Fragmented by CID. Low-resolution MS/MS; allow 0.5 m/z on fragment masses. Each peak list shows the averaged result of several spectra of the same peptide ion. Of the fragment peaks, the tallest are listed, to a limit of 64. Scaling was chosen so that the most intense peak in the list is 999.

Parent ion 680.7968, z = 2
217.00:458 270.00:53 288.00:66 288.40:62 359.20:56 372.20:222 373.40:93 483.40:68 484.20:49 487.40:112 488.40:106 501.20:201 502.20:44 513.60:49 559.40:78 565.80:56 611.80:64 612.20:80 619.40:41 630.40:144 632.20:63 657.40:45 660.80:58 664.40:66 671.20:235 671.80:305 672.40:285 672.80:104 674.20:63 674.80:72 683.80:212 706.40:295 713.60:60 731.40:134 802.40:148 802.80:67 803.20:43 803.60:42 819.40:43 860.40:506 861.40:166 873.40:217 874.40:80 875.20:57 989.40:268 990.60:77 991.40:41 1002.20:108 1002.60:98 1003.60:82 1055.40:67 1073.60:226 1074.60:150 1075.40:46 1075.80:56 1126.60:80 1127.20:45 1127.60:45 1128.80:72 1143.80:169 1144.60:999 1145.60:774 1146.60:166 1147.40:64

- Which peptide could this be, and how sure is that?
  GSQVEEGDAEAAPT (99%)

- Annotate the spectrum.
  217.00 y2; 288.00 y3; 359.20 y4; 372.20 b4; 483.40 b5-18; 501.20 b5; 502.20 b5 isotope; 559.40 y6; 612.20 b6-18; 630.40 b6; 671.80 p-18^2+; 674.20 y7; 731.40 y8; 802.40 b8; 860.40 y9; 861.40 y9 isotope; 873.40 b9; 874.40 b9 isotope; 989.40 y10; 990.60 y10 isotope; 1002.20 b10; 1055.40 b11-18; 1073.60 b11; 1074.60 b11 isotope; 1126.60 b12-18; 1144.60 b12; 1145.60 b12 isotope

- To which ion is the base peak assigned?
  What appears at m/z 1144.60 is b12, namely the first 12 residues (GSQVEEGDAEAA), charge 1+.

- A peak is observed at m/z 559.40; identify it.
  The peak at m/z 559.40 belongs to y6, i.e. the last 6 residues (AEAAPT), charge 1+.

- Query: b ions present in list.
  b4, b5, b6, b8, b9, b10, b11 and b12.

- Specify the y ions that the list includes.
  y2, y3, y4, y6, y7, y8, y9 and y10.